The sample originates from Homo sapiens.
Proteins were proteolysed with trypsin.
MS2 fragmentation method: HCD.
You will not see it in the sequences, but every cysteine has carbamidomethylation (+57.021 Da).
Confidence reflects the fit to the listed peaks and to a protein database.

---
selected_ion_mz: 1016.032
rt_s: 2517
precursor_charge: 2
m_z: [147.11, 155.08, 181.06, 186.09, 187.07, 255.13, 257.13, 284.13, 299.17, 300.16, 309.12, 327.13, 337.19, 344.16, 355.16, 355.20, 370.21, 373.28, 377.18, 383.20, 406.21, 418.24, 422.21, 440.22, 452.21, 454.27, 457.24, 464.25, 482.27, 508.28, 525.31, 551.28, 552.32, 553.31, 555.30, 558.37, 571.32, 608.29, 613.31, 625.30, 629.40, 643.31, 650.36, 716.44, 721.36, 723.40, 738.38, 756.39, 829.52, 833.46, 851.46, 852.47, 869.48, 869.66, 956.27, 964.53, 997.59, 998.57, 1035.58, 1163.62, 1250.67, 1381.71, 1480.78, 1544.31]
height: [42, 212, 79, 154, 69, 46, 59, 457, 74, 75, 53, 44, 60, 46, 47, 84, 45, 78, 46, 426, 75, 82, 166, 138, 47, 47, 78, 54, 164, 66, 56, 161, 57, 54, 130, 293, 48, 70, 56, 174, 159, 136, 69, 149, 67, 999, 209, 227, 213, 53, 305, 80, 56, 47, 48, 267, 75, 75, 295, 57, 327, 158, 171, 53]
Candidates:
* PAPGEVVMSQAIQPAHATAR (0.99)
Mods: none
Share of listed intensity explained: 50%
Fragment annotation: y4 = 418.24 | y5 = 555.30 | y7 = 723.40 | y8 = 851.46 | y9 = 964.53 | y10 = 1035.58 | y11 = 1163.62 | y12 = 1250.67 | y13 = 1381.71 | y14 = 1480.78 | b5 = 452.21 | b6 = 551.28 | b7 = 650.36 | int PGE = 284.13 | int APGE = 355.16 | int PGEV = 383.20 | int PGEVV = 482.27 | int PGEVVM = 613.31